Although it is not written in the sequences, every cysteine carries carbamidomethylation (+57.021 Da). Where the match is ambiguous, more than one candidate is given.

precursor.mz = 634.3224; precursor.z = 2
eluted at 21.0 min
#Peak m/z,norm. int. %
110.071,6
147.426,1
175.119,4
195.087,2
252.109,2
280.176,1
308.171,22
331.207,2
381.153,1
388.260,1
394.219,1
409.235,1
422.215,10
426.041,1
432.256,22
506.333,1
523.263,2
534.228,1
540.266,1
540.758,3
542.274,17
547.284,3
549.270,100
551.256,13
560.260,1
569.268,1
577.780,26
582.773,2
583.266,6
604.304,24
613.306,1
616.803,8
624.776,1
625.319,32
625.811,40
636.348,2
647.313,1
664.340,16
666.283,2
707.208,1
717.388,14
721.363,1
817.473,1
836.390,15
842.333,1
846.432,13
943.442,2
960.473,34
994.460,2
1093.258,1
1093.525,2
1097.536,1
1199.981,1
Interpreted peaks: 175.119 y1, 331.207 y3, 432.256 y4, 547.284 y5, 604.304 y6, 717.388 y7, 846.432 y8, 960.473 y9, 1097.536 y10, 549.270 y10(2+), 577.780 y11(2+), 308.171 b3, 422.215 b4, 551.256 b5, 664.340 b6, 721.363 b7, 836.390 b8, 994.460 b10, 1093.525 b11, 943.442 y9-NH3, 540.266 y10-H2O(2+), 540.758 y10-NH3(2+), 569.268 y11-NH3(2+), 534.228 b5-NH3, 647.313 b6-NH3, 280.176 a3, 394.219 a4, 523.263 a5, 636.348 a6, 625.319 parent-H2O(2+), 625.811 parent-NH3(2+), 195.087 internal-GH, 252.109 internal-HN, 381.153 internal-HNE, 110.071 immonium H
Possible identities:
1. LGHNEIGDTGVR	0.99
Precursor mass error: -1.1 ppm
Intensity explained: 89%
Bond coverage: 11 of 11
Precursor neutral mass: 1266.630 Da
Stretches of unproven order: none

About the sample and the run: Method used for fragmentation: HCD. The sample consists of synthetic peptides.